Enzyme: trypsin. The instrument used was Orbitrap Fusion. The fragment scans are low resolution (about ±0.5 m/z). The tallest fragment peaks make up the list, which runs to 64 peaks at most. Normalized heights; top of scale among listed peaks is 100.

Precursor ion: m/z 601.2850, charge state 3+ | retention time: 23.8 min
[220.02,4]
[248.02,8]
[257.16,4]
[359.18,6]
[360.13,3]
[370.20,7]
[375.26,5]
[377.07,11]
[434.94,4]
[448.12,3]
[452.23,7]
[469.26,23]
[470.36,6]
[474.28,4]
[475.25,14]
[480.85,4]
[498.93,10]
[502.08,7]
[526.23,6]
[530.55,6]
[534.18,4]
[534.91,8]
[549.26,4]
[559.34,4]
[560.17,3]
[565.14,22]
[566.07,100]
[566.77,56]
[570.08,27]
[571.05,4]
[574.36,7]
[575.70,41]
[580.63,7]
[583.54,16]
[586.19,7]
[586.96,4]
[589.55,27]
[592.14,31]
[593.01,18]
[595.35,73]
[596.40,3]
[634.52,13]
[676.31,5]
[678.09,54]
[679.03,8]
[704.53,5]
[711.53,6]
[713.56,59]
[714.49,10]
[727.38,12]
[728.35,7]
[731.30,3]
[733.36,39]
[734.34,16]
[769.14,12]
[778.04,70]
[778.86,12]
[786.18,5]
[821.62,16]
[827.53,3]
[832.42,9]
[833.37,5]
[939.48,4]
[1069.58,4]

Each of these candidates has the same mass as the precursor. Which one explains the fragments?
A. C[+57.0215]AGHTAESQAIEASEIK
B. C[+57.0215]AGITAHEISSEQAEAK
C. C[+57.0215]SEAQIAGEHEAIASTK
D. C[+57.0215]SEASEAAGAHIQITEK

D (C[+57.0215]SEASEAAGAHIQITEK). b and y ions matched: 4 for A, 5 for B, 9 for C and 17 for D.

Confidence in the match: very high
Peak assignments: y6+ (731.30), y8+ (939.48), y9++ (498.93), y11++ (570.08), y12++ (634.52), y13++ (678.09), y15++ (778.04), y16++ (821.62), b2+ (248.02), b4+ (448.12), y15-H2O++ (769.14), a2+ (220.02), b3+ or y3+ (377.07), y14++ or b14++ (713.56), p-H2O+++ (595.35)